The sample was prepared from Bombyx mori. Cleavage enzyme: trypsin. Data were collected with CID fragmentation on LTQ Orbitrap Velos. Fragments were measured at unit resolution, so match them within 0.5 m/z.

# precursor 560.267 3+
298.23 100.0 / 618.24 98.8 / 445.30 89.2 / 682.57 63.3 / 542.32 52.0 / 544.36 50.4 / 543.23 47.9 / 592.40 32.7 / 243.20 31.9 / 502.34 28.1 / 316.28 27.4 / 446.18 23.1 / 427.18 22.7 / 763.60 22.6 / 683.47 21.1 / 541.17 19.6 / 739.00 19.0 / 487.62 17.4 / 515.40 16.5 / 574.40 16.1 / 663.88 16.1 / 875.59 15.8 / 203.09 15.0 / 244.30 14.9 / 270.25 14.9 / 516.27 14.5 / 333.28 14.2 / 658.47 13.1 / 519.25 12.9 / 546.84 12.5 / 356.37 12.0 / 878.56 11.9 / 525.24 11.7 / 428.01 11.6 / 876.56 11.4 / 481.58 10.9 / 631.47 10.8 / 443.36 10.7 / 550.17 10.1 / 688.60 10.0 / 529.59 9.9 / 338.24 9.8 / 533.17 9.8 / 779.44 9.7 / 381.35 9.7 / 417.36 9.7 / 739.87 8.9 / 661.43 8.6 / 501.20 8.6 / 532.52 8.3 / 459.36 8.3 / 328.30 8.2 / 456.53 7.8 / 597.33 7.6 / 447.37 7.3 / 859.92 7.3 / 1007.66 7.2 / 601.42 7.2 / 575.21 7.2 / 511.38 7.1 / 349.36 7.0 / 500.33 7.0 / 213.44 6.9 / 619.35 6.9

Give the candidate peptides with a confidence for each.
DSLEFGGGGALHEYAR
How sure: 0.99
Other candidates: none

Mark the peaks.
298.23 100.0 b3-H2O / 618.24 98.8 y12++ / 445.30 89.2 b4 / 682.57 63.3 y13++ / 542.32 52.0 n/a / 544.36 50.4 y11++ / 543.23 47.9 n/a / 592.40 32.7 b5 / 243.20 31.9 n/a / 502.34 28.1 n/a / 316.28 27.4 b3 / 446.18 23.1 b4 13C / 427.18 22.7 n/a / 763.60 22.6 n/a / 683.47 21.1 n/a / 541.17 19.6 n/a / 739.00 19.0 y14++ / 487.62 17.4 y9++ / 515.40 16.5 n/a / 574.40 16.1 b5-H2O / 663.88 16.1 n/a / 875.59 15.8 n/a / 203.09 15.0 b2 / 244.30 14.9 n/a / 270.25 14.9 n/a / 516.27 14.5 n/a / 333.28 14.2 n/a / 658.47 13.1 n/a / 519.25 12.9 n/a / 546.84 12.5 n/a / 356.37 12.0 n/a / 878.56 11.9 n/a / 525.24 11.7 n/a / 428.01 11.6 n/a / 876.56 11.4 n/a / 481.58 10.9 n/a / 631.47 10.8 n/a / 443.36 10.7 n/a / 550.17 10.1 n/a / 688.60 10.0 n/a / 529.59 9.9 n/a / 338.24 9.8 n/a / 533.17 9.8 n/a / 779.44 9.7 n/a / 381.35 9.7 n/a / 417.36 9.7 n/a / 739.87 8.9 n/a / 661.43 8.6 n/a / 501.20 8.6 n/a / 532.52 8.3 n/a / 459.36 8.3 n/a / 328.30 8.2 n/a / 456.53 7.8 n/a / 597.33 7.6 n/a / 447.37 7.3 n/a / 859.92 7.3 n/a / 1007.66 7.2 n/a / 601.42 7.2 n/a / 575.21 7.2 b5-H2O 13C / 511.38 7.1 n/a / 349.36 7.0 n/a / 500.33 7.0 n/a / 213.44 6.9 n/a / 619.35 6.9 n/a